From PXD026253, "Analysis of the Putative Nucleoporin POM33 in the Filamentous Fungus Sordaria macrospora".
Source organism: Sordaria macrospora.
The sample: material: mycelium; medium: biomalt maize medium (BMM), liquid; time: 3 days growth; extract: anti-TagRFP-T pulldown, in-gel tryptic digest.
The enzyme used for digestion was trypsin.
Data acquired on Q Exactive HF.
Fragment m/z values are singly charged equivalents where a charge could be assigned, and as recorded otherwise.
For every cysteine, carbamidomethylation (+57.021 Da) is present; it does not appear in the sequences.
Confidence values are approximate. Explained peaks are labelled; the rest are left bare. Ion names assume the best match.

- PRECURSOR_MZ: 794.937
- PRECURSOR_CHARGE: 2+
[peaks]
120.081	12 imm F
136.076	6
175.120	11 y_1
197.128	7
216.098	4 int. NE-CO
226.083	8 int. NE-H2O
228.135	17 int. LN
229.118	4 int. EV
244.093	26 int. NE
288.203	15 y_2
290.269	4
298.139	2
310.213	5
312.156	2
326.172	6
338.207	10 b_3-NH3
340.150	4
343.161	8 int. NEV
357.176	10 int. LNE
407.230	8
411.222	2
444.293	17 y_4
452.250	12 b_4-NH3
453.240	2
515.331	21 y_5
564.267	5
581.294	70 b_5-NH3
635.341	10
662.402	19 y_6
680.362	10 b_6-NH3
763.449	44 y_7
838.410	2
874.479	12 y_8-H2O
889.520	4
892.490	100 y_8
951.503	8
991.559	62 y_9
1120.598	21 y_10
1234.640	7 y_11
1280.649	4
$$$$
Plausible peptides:
* QLLNEVETFAGVLR 0.99
Modified residues: none | Calculated mass: 1587.8621 Da | Matched intensity: 86% | Backbone bonds with an ion: 10 of 13 | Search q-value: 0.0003 | Protein: Uncharacterized protein (SMACR_06580, A0A8S8ZPQ5) | Location: 99-112 | Species: Sordaria macrospora | Stretches of unproven order: Q1-L3, G11-V12